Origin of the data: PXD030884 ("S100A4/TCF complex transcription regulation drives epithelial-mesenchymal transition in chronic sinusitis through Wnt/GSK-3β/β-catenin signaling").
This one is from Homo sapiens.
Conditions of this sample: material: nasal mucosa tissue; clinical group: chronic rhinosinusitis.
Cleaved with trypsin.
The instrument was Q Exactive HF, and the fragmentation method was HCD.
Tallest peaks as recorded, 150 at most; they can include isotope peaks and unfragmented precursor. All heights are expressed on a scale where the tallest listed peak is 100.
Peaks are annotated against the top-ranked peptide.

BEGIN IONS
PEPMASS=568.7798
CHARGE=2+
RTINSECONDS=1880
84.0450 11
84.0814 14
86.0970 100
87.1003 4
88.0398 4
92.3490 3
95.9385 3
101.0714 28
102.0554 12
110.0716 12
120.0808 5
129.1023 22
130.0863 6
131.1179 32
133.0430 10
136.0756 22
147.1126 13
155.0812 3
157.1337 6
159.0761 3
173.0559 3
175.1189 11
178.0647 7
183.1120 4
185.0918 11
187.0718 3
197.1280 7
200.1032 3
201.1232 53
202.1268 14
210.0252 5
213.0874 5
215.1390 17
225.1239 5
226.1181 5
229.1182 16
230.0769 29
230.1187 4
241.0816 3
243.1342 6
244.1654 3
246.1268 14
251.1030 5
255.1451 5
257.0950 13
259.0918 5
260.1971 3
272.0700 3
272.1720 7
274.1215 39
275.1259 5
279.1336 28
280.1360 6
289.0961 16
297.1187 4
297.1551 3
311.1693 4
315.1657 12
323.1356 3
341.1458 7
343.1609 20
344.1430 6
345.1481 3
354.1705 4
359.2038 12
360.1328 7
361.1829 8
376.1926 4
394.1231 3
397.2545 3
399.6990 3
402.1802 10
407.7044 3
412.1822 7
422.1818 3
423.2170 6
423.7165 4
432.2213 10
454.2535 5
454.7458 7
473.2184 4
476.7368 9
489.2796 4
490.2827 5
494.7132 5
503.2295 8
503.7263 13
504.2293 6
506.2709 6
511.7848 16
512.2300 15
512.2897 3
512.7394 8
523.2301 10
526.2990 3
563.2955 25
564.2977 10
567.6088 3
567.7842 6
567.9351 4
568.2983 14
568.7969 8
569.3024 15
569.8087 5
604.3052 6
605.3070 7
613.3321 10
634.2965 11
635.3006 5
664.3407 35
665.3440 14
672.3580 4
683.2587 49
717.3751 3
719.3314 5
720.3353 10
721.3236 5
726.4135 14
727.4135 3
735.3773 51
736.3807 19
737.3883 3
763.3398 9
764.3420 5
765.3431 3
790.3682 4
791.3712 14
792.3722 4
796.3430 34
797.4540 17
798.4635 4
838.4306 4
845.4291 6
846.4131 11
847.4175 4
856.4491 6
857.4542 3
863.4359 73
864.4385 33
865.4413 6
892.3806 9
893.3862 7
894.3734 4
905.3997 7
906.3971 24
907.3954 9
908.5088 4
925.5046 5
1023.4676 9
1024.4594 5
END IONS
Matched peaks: immonium Q-NH3 84.0450; immonium L/I 86.0970; immonium L/I isotope 87.1003; immonium Q 101.0714; immonium F 120.0808; immonium C(cam) 133.0430; y1 175.1189; a2 246.1268; y2-NH3 255.1451; y2 272.1720; b2 274.1215; b2 isotope 275.1259; y3 359.2038; int(C(cam)QA) 360.1328; b3 402.1802; y8-H2O++ 423.2170; y8-H2O++ isotope 423.7165; y8++ 432.2213; b4 473.2184; y9-H2O++ 503.2295; y9-NH3++ 503.7263; y9-NH3++ isotope 504.2293; y4 506.2709; y5 563.2955; y5 isotope 564.2977; y6 664.3407; y6 isotope 665.3440; y7 735.3773; y7 isotope 736.3807; y7 2nd isotope 737.3883; y8-H2O 845.4291; y8-NH3 846.4131; y8-NH3 isotope 847.4175; y8 863.4359; y8 isotope 864.4385; y8 2nd isotope 865.4413; y9 1023.4676
Matches:
#1 IC(cam)QATGFSPR, near certain
Theoretical neutral mass: 1135.5444 Da
Cleavages seen: 9 of 9
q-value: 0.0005
Measured neutral mass: 1135.545 Da
Order not shown by the fragments: none